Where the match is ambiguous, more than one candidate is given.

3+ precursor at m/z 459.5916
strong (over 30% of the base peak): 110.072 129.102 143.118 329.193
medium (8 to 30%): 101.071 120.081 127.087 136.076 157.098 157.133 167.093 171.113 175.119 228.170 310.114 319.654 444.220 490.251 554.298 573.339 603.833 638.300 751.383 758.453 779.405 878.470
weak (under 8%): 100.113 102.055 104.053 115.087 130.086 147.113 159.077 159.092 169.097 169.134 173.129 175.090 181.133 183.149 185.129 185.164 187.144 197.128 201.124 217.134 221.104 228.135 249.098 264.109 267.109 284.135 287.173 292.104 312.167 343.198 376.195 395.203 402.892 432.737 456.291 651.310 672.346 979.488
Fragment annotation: 175.119 -> y1 +R, 329.193 -> y3 +PG, 444.220 -> y4 +D, 638.300 -> y5 +H(cam), 319.654 -> y5(2+), 751.383 -> y6 +I, 376.195 -> y6(2+), 432.737 -> y7(2+) +I, 979.488 -> y8 +D, 490.251 -> y8(2+), 554.298 -> y9(2+) +K, 603.833 -> y10(2+) +V, 402.892 -> y10(3+), 171.113 -> b2 +GI, 312.167 -> y3-17, 143.118 -> a2, 228.170 -> VK internal, 310.114 -> H(cam)D internal, 343.198 -> VKD internal, 110.072 -> immonium H
Putative peptide: GIVKDIIH(cam)DPGR
Confidence: 90%
Modified residues: carbamidomethylation on H8
Theoretical neutral mass: 1375.7572 Da
Intensity explained: 50%
Backbone bonds with an ion: 9 of 11
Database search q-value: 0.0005
Taxon: Homo sapiens
Precursor neutral mass: 1375.753 Da

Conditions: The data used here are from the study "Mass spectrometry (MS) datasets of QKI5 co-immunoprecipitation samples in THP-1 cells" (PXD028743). Sample: Homo sapiens. The sample: strain: THP-1; material: nuclear lysate; treatment: anti-QKI5 immunoprecipitation. Enzyme used for proteolysis: trypsin. Fragmentation by HCD; spectra measured on Q Exactive.